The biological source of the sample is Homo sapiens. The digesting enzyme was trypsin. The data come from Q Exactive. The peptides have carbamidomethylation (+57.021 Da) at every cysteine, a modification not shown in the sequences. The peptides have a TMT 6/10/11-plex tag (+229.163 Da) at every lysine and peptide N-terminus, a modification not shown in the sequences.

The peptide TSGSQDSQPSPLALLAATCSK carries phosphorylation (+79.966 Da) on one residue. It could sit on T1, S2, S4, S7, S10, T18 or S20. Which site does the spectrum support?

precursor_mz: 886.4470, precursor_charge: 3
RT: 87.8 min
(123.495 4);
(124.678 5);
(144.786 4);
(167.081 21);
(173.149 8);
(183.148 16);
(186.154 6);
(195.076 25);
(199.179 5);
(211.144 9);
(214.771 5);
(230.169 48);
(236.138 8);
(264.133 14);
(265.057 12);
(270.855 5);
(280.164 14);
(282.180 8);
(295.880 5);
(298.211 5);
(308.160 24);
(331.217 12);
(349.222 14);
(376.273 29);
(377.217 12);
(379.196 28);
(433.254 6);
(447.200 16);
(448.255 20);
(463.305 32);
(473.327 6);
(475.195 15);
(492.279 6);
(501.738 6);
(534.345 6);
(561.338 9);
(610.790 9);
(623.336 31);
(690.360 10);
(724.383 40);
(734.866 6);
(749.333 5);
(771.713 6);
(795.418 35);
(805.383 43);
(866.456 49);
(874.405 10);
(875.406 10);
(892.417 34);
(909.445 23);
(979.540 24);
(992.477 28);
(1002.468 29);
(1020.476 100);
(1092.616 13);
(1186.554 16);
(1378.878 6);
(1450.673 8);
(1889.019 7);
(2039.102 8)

The peptide is TSGSQDSQPS(+79.97)PLALLAATCSK; the site is S10. Ion evidence (b7 at 892.417 and b8 at 1020.476) fits S10, not S7. The site that agrees with b6 at 805.383, b7 at 892.417 and b8 at 1020.476 is S10 and not S4. The assignment to S10 agrees with b6 at 805.383, b7 at 892.417 and b8 at 1020.476, while the assignment to S2 does not.

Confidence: 99%
Peak annotations:
1020.476 → b8
866.456 → y6
230.169 → tag ion
805.383 → b6
724.383 → y4
795.418 → y5
892.417 → b7
463.305 → y2
623.336 → y3
376.273 → y1
1002.468 → b8-H2O
992.477 → a8
979.540 → y7
183.148 → int. PL-CO
1186.554 → b10-H3PO4
475.195 → int. PS(+79.97)PL
1092.616 → y8
265.057 → int. PS(+79.97)
331.217 → b1
690.360 → b5
875.406 → b7-H2O+i
874.405 → b7-H2O
211.144 → int. PL
282.180 → int. PLA
298.211 → int. LAL